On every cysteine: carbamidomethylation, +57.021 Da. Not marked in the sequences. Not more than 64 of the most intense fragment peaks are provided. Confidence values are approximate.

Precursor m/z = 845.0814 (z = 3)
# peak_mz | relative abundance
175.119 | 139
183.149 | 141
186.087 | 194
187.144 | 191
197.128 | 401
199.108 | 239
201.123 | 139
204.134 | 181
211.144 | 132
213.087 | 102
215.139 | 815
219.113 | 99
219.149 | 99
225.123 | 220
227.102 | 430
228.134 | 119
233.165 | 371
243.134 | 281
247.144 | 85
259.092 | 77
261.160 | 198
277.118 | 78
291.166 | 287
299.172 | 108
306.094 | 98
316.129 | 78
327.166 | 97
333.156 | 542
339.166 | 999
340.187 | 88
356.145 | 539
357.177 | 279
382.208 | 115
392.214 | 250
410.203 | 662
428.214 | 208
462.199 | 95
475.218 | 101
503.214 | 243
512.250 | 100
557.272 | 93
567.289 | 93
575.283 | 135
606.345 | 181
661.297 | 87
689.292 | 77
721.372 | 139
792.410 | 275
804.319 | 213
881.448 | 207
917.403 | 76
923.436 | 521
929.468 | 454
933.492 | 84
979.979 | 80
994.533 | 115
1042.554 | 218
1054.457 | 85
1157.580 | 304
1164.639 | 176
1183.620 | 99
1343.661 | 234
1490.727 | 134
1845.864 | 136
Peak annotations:
- int(IP-CO), 183.149
- int(NA), 186.087
- int(PE-CO), 199.108
- y2, 204.134
- int(IP), 211.144
- a2, 215.139
- int(AF), 219.113
- b2-H2O, 225.123
- int(PE), 227.102
- int(IN), 228.134
- int(FI-CO), 233.165
- b2, 243.134
- int(EE), 259.092
- int(FI), 261.160
- int(EF), 277.118
- y3, 291.166
- int(INA), 299.172
- int(NAF), 333.156
- b3-H2O, 339.166
- int(IPE), 340.187
- int(PEE), 356.145
- b3, 357.177
- y4, 392.214
- b4-H2O, 410.203
- b4, 428.214
- int(PEEF), 503.214
- b5-H2O, 557.272
- b5, 575.283
- y6, 606.345
- int(PEEFW), 689.292
- y7, 721.372
- y8, 792.410
- int(PEEFWD), 804.319
- y16++, 923.436
- y9, 929.468
- y17++, 979.979
- y10, 1042.554
- y11, 1157.580
- y12, 1343.661
- y13, 1490.727
- y16, 1845.864
Best hit: EINAFIPEEFWDIHADTLTSGK [0.99]
Formula: C116H169N27O37; Theoretical neutral mass: 2532.2173 Da; Matched intensity: 79%; Source protein: DNA topoisomerase 1 (topA, B6EJI6); Residues: 216-237; Observed mass: 2532.222 Da; Stretches of unproven order: E1-I2, P7-E9, T17-L18, G21-K22

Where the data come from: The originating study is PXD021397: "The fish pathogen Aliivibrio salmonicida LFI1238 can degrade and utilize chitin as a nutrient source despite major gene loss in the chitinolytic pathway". The sample originates from Aliivibrio salmonicida LFI1238. The sample: strain: LFI1238; medium: minimal medium with 1% beta-chitin as sole carbon source; time: mid-exponential phase. The digesting enzyme was trypsin. The mass spectrometer used was Q Exactive, with HCD as the fragmentation method.